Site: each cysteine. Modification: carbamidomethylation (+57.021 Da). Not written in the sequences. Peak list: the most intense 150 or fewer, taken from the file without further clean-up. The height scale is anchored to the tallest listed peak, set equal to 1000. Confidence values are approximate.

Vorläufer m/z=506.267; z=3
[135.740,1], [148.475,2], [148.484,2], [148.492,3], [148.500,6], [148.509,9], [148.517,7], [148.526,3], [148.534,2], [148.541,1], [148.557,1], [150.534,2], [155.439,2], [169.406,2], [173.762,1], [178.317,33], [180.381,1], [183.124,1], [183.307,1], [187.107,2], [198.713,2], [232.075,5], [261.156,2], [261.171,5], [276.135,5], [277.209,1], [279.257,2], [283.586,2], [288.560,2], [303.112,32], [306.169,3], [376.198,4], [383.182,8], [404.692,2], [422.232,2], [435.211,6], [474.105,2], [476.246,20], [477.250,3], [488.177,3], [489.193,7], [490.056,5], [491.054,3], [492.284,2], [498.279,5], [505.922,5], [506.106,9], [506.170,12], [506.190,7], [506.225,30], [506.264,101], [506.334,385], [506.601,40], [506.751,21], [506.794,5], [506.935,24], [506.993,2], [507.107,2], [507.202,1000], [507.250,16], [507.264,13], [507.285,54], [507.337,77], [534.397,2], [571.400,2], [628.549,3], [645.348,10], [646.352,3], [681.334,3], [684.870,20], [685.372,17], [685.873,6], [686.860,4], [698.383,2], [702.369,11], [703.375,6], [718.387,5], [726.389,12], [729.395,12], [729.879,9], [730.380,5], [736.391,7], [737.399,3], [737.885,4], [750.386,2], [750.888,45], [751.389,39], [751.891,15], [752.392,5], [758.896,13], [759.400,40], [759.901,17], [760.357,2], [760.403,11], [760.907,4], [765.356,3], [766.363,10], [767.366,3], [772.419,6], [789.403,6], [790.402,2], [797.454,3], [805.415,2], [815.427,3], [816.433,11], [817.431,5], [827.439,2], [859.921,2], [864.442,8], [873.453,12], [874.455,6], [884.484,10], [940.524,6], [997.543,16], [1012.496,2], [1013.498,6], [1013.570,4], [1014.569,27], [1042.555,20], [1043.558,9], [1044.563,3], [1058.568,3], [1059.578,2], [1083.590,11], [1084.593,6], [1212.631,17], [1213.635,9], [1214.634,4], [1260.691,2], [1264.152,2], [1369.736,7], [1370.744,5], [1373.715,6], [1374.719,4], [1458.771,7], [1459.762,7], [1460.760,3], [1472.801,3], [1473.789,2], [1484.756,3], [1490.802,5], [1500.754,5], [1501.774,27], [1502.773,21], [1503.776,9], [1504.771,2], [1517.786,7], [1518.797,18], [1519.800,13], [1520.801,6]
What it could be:
* QDSKRPSGIPERF: very high
Modifications: none | Theoretical neutral mass: 1515.7794 Da | Explained intensity: 16% | Bonds covered: 8 of 12 | From protein: Immunoglobulin lambda variable 3-1 (IGLV3-1, P01715) | Residues: 68-80 | Precursor neutral mass: 1515.779 Da | Residues the ladder does not order: D2-K4, R5-P6, I9-P10
Matched peaks: 306.17 z2 | 435.21 z3 | 476.25 c4 | 477.25 c4 isotope | 506.26 precursor+++ | 506.60 precursor+++ isotope | 506.94 precursor+++ 2nd isotope | 645.35 z5 | 646.35 z5+H | 684.87 c12++ | 685.37 c12++ isotope | 685.87 c12++ 2nd isotope | 686.86 z12++ | 702.37 z6 | 703.38 z6+H | 718.39 y6 | 729.40 c6 | 758.90 precursor++ | 789.40 z7 | 790.40 z7 isotope | 805.42 y7 | 815.43 c7-H | 816.43 c7 | 817.43 c7 isotope | 873.45 c8 | 874.46 c8 isotope | 1042.56 z9 | 1043.56 z9+H | 1044.56 z9+H isotope | 1058.57 y9 | 1059.58 y9 isotope | 1083.59 c10 | 1084.59 c10 isotope | 1212.63 c11 | 1213.64 c11 isotope | 1214.63 c11 2nd isotope | 1373.72 z12+H | 1374.72 z12+H isotope

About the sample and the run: Sample organism: Homo sapiens. The sample: method: Orbitrap Fusion Lumos, chymotrypsin digest, EThcD. enzyme=chymotrypsin. Spectra were acquired by EThcD fragmentation.